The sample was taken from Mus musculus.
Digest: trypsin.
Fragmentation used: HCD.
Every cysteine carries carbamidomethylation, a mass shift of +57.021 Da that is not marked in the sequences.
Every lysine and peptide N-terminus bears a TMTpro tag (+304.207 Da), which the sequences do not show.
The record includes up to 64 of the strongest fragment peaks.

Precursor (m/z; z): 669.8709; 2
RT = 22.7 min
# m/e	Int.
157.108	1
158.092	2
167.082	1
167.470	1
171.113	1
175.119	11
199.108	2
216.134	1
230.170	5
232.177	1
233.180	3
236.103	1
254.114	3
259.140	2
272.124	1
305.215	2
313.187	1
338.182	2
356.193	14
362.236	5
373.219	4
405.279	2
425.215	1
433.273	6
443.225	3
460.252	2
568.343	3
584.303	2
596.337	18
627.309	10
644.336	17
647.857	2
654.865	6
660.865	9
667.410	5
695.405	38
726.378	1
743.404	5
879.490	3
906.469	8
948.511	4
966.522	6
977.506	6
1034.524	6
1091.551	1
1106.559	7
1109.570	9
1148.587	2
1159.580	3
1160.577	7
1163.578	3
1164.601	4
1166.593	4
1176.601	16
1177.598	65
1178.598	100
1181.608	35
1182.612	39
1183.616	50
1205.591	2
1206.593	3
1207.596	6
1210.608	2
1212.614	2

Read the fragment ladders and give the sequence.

Precursor m/z 669.8709 at 2+ works out to 1337.727 Da neutral mass.

y series | from C-terminus | start H2O + H+ (19.018):
y1 175.119: +156.101 = R
y3 373.219: +198.100 = a gap that could be P + T
y4 460.252: +87.033 = S
y6 644.336: +184.084 = a gap that could be P + S
y7 743.404: +99.068 = V
y8 906.469: +163.065 = Y
y9 977.506: +71.037 = A
End of the y ladder to MH+: 361.23 = G with the terminal +304.21

b-ion series, N-terminus onward, starting at 1.007 (a proton):
b1 362.236: +361.229 = G with the terminal +304.21
b2 433.273: +71.037 = A
b3 596.337: +163.064 = Y
b4 695.405: +99.068 = V
b6 879.490: +184.085 = a gap that could be P + S
b7 966.522: +87.032 = S
Final b -> MH+ less water: 354.20 = an unassigned stretch

These steps get as far as GAYV[184.085 Da]S[198.100 Da]R, leaving the gaps open.

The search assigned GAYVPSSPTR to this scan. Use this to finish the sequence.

The gap of 184.085 is PS, calculated 184.085.
The gap of 198.100 is PT, calculated 198.100.
Calculated mass 1337.726 Da; observed 1337.727 Da.

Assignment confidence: almost certain
Peak assignments: 157.11 [y1-18]; 158.09 [y1-17]; 175.12 [y1]; 254.11 [int. PSS-18]; 259.14 [y2-17]; 272.12 [int. PSS]; 305.22 [intact tag]; 356.19 [y3-17]; 362.24 [b1]; 373.22 [y3]; 405.28 [a2]; 433.27 [b2]; 443.23 [y4-17]; 460.25 [y4]; 568.34 [a3]; 596.34 [b3]; 627.31 [y6-17]; 644.34 [y6]; 660.87 [p-18^2]; 667.41 [a4]; 695.41 [b4]; 726.38 [y7-17]; 743.40 [y7]; 879.49 [b6]; 906.47 [y8]; 948.51 [b7-18]; 966.52 [b7]; 977.51 [y9]